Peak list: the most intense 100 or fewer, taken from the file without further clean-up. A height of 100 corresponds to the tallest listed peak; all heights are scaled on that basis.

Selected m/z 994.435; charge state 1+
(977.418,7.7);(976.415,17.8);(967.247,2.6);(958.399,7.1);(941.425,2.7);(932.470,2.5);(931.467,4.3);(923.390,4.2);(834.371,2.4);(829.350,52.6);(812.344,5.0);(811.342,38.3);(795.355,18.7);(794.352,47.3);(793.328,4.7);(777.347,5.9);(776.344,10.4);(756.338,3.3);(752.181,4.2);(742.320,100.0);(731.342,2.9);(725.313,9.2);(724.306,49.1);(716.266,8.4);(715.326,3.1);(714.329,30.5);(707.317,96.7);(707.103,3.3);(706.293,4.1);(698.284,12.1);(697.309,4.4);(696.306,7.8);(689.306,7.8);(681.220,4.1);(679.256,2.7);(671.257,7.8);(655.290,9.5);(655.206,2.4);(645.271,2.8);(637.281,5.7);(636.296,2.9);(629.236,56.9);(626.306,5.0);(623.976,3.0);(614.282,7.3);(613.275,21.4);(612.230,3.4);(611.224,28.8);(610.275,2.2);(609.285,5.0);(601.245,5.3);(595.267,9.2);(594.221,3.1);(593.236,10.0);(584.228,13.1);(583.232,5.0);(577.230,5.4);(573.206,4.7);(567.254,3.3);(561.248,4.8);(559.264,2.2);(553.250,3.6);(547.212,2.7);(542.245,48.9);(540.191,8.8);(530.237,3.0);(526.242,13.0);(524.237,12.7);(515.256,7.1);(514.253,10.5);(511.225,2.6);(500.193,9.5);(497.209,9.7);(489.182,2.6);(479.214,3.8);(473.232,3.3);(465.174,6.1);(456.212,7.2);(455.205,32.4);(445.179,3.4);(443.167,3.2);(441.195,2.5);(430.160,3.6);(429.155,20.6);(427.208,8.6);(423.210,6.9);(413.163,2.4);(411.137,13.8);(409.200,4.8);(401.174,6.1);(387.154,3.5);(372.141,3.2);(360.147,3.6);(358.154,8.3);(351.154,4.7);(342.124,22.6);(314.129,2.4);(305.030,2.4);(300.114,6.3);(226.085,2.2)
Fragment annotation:
mz,ion
300.114,internal SPD
314.129,internal ESP
342.124,internal PDE
358.154,internal DEL
429.155,internal ESPD
430.160,internal ESPD 13C
455.205,internal PDEL
456.212,internal PDEL 13C
500.193,b5+
542.245,internal PDELS
601.245,a6+
611.224,b6-H2O+
612.230,b6-H2O+ 13C
629.236,b6+
689.306,y6-H2O+
707.317,y6+
714.329,a7+
715.326,a7+ 13C
724.306,b7-H2O+
725.313,b7-H2O+ 13C
742.320,b7+
776.344,y7-H2O+
777.347,y7-H2O+ 13C
794.352,y7+
795.355,y7+ 13C
811.342,b8-H2O+
812.344,b8-H2O+ 13C
829.350,b8+
923.390,y8+
976.415,prec-H2O+
977.418,prec-H2O+ 13C
Top candidate: AESPDELSF
Confidence: 99%
Modified residues: none | Calculated mass: 993.4291 Da | Explained intensity: 67% | Measured neutral mass: 993.428 Da | Order not fixed by the main ion series: P4-D5

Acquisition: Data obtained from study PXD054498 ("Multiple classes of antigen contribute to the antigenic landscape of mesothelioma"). The biological material was derived from Homo sapiens. The sample: material: pleural effusion cells; clinical group: epithelioid malignant pleural mesothelioma; extract: HLA class I peptides (W6/32 immunoprecipitation). Prep note: protease digestion skipped. These spectra were measured on Bruker Daltonics timsTOF series.